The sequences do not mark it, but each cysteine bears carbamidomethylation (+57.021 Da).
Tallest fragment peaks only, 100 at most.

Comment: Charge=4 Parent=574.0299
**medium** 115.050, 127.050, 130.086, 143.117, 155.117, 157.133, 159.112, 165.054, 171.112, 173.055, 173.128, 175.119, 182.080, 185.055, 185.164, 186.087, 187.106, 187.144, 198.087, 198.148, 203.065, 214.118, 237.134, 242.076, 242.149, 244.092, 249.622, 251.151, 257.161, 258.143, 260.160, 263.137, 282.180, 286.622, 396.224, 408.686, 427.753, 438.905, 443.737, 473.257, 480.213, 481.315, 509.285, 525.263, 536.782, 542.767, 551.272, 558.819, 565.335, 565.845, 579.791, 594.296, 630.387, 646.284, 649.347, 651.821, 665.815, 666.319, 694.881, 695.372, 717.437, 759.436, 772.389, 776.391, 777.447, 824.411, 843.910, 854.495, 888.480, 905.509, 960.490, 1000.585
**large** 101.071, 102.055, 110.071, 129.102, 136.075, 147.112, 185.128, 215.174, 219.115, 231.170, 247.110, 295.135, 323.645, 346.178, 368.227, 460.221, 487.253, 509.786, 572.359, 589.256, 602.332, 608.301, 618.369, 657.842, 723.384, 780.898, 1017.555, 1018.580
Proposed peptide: M(+15.99)VVNEGSDGGQSVYHVHLHVL, 99%
PTMs: oxidation on M1 | Calculated mass: 2292.0957 Da | Error: -2.3 ppm | Protein: Adenosine 5'-monophosphoramidase HINT1 (HINT1, P49773) | Location: 96-116 | Organism: Homo sapiens | Residues the ladder does not order: M1-V2, G10-Q11, V20-L21
Identified fragments:
y2: 231.170
y3: 368.227
y4: 481.315
y5: 618.369
y6: 717.437
y7: 854.495
y7++: 427.753
y8: 1017.555
y8++: 509.285
y9++: 558.819
y10++: 602.332
y12++: 694.881
y13++: 723.384
y14++: 780.898
y15++: 824.411
b2: 247.110
b3: 346.178
b4: 460.221
b5: 589.256
b6: 646.284
y11-NH3++: 657.842
y14-NH3++: 772.389
y16-H2O++: 843.910
b3-CH4SO: 282.180
b4-CH4SO: 396.224
b5-CH4SO: 525.263
a2: 219.115
int(GG): 115.050
int(SV-CO): 159.112
int(DG): 173.055
int(SD-H2O): 185.055
int(GQ): 186.087
int(SV): 187.106
int(SD): 203.065
int(VN): 214.118
int(HV): 237.134
int(NE): 244.092
int(HL): 251.151
int(VY): 263.137
Imm-Q: 101.071
Imm-E: 102.055
Imm-H: 110.071
Imm-Y: 136.075
y8++ isotope: 509.786

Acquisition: The sample under study is from Homo sapiens. Sample details: extract: multidrug inhibitor bead kinase enrichment; method: 2 m monolithic silica-C18 column, Q Exactive. Fragmentation technique: HCD.